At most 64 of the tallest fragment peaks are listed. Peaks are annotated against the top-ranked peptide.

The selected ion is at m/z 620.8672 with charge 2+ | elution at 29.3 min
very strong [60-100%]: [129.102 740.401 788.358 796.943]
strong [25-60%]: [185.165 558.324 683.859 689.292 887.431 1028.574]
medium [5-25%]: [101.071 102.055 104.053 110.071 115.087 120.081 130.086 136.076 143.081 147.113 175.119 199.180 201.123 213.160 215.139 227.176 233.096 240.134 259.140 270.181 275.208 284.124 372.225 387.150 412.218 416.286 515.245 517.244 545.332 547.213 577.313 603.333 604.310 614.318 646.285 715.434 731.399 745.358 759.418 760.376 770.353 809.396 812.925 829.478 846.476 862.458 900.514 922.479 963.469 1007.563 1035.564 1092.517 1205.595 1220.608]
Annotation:
102.055: imm(E)
129.102: y1-H2O
130.086: y1-NH3
147.113: y1
185.165: a2
213.160: b2
270.181: b3
416.286: y4
545.332: y5
715.434: y7
829.478: y8
900.514: y9
1028.574: y11
Sequences that fit:
- VLGAANGIEGVLK, 99%
Modifications: none; Elemental formula: C55H97N15O17; Calculated monoisotopic mass: 1239.7187 Da; Error: +0.9 ppm; Cleavages seen: 8 of 12; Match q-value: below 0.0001; From protein: Pyrophosphate--fructose 6-phosphate 1-phosphotransferase (pfp, B2UM45); Residues: 40-52; Species: Akkermansia muciniphila

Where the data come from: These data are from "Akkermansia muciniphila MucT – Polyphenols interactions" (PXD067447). The sample was obtained from Akkermansia muciniphila ATCC BAA-835. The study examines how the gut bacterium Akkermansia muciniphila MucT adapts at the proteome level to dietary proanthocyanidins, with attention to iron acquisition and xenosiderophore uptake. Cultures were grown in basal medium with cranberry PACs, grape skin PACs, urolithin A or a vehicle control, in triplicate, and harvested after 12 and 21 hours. Recorded for this sample: strain: MucT (ATCC BAA-835); material: cells; medium: basal medium; treatment: vehicle control; time: 21 h. Protein cleavage by trypsin. MS2 spectra: HCD, acquired on Orbitrap Exploris 480.